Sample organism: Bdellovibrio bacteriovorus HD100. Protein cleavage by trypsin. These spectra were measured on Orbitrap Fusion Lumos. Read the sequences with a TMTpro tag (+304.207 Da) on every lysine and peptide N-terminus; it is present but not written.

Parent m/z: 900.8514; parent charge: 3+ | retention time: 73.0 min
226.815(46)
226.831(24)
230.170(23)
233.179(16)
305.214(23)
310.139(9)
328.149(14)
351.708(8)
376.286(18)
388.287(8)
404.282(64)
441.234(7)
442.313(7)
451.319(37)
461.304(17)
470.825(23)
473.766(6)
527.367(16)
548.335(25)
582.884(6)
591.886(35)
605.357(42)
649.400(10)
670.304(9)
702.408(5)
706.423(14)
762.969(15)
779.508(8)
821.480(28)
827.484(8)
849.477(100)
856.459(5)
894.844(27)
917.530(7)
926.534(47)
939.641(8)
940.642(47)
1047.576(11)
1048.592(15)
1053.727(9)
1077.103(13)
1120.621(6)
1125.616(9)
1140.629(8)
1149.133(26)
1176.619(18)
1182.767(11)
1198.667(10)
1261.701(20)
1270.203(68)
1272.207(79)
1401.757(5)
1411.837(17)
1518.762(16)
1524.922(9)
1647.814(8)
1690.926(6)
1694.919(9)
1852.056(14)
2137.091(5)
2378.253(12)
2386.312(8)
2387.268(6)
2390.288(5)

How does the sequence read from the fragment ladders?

With m/z 900.8514 and charge 3+, the precursor has a neutral mass of 2699.532 Da.

y ladder, read from the C-terminal end, beginning with water plus a proton (19.018):
y1 451.319: +432.301 = K(+304.21)
y3 940.642: +489.323 = a mass that would fit G + K(+304.21)
y4 1053.727: +113.085 = L/I
y5 1182.767: +129.040 = E
y7 1411.837: +229.070 = a mass that would fit D + N
y8 1524.922: +113.085 = L/I
y(n) 1852.056: +327.134 = an unresolved gap
How far from the last y ion to MH+? 848.48 = an unresolved gap

We read the b series from the N-terminus, starting from a proton (1.007):
b1 404.282: +403.275 = V with the terminal +304.21
b2 461.304: +57.022 = G
b3 548.335: +87.031 = S
b4 605.357: +57.022 = G
b5 702.408: +97.051 = P
b6 849.477: +147.069 = F
b8 1047.576: +198.099 = a mass that would fit P + T
b9 1176.619: +129.043 = E
b(n) 1518.762: +342.143 = an unresolved gap
b(n) 1647.814: +129.052 = E

From these steps alone: VGSGPF{198.099}EL{229.070}EL{489.323}K. Any L could be I.

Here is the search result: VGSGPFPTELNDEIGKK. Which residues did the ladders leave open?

- PT: calculated 198.100, observed 198.099
- ND: calculated 229.070, observed 229.070
- GK[+304.2071]: calculated 489.324, observed 489.323
Whole peptide: calculated 2699.532 Da, measured 2699.532.

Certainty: near certain
Peak assignments:
305.214: whole tag
310.139: int PTE-H2O
328.149: int PTE
376.286: a1
404.282: b1
441.234: int PTEL
442.313: y2++
451.319: y1
461.304: b2
470.825: y3++
527.367: y4++
548.335: b3
582.884: y5-H2O++
591.886: y5++
605.357: b4
649.400: y6++
670.304: int PTELND
702.408: b5
706.423: y7++
762.969: y8++
821.480: a6
827.484: y9++
849.477: b6
894.844: parent-H2O+++
917.530: y11-H2O++
926.534: y11++
940.642: y3
1047.576: b8
1048.592: y13++
1053.727: y4
1077.103: y14++
1120.621: y15++
1125.616: b16++
1140.629: y16-NH3++
1149.133: y16++
1176.619: b9
1182.767: y5
1411.837: y7
1518.762: b12
1524.922: y8
1647.814: b13
1852.056: y11